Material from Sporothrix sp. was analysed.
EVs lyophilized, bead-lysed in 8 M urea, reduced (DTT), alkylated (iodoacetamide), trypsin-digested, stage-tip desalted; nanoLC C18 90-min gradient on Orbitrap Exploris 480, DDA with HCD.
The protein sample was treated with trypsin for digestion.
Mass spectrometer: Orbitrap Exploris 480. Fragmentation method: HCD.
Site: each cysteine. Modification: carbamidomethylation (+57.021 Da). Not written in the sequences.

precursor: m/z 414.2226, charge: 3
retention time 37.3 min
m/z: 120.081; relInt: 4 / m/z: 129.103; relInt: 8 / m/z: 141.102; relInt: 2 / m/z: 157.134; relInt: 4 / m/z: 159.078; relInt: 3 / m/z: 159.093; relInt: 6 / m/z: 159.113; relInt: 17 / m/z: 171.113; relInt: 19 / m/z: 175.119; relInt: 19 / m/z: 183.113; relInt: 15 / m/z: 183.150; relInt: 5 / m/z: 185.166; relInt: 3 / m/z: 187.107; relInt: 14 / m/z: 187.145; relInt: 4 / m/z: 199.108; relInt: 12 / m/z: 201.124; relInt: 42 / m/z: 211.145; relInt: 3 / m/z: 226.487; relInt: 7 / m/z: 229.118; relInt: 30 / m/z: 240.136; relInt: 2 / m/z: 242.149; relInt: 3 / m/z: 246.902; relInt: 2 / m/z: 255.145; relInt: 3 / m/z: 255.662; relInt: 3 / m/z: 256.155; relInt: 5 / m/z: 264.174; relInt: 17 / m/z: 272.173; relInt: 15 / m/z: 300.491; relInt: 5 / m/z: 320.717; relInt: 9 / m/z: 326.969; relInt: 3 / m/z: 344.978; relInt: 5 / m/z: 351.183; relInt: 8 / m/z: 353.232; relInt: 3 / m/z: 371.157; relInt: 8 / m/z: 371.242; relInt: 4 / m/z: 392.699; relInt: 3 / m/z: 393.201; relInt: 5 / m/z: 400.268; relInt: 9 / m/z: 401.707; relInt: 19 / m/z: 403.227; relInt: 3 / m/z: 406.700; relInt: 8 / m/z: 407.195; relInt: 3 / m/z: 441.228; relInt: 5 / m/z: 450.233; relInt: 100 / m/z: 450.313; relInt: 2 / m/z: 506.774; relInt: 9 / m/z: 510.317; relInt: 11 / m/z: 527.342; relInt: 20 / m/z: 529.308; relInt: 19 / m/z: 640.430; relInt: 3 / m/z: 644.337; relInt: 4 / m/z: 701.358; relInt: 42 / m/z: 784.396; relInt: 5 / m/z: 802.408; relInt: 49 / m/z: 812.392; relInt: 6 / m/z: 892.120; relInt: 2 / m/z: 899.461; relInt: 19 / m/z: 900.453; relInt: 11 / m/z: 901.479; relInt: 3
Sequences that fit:
- LDLPTGDEKPR: 99%
PTMs: none | Formula: C53H89N15O19 | Precursor error: +0.0 ppm | Share of listed intensity explained: 69% | Bond coverage: 9 of 10 | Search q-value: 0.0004 | Protein: Adenyl-nucleotide exchange factor sse1 (SSE1, A0ABP0B896) | Location: 185-195
Peaks accounted for:
internal TG: 159.08
internal PT-28: 171.11
y_1: 175.12
internal LP-28: 183.15
internal PT: 199.11
a_2: 201.12
internal LP: 211.15
b_2: 229.12
y_2-17: 255.15
y_4-18(2+): 256.16
y_2: 272.17
y_8(3+): 300.49
y_6(2+): 351.18
internal PTGD: 371.16
y_7-18(2+): 392.70
y_3: 400.27
y_7(2+): 401.71
y_8-18(2+): 441.23
y_8(2+): 450.23
y_9(2+): 506.77
y_4: 529.31
y_5: 644.34
y_6: 701.36
y_7-18: 784.40
y_7: 802.41
y_8: 899.46